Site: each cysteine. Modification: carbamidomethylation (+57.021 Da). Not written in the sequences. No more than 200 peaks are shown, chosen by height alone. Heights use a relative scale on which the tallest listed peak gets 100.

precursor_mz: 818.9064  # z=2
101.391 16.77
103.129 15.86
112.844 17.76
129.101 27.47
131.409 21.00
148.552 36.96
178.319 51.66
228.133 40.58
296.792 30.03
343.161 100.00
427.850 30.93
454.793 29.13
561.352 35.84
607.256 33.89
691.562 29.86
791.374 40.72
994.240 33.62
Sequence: LNDLQYVAISEDEK
Confidence: 0.90
Competing matches: nothing close
Mods: none; Molecular formula: C71H113N17O27; Theoretical neutral mass: 1635.7992 Da; Bond coverage: 4 of 13; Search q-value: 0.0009; Residues whose order the peaks leave open: L1-N2, L4-V7, A8-I9, S10-K14
Interpreted peaks: y5+ = 607.256, y7+ = 791.374, b2+ = 228.133, b3+ = 343.161, y1-H2O+ = 129.101

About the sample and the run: The analysed material came from Xenopus laevis. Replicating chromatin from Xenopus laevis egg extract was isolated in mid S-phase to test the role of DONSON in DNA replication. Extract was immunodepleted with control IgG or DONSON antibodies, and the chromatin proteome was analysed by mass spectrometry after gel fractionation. Proteolysis was carried out with trypsin. The peptides were measured on Orbitrap Fusion Lumos.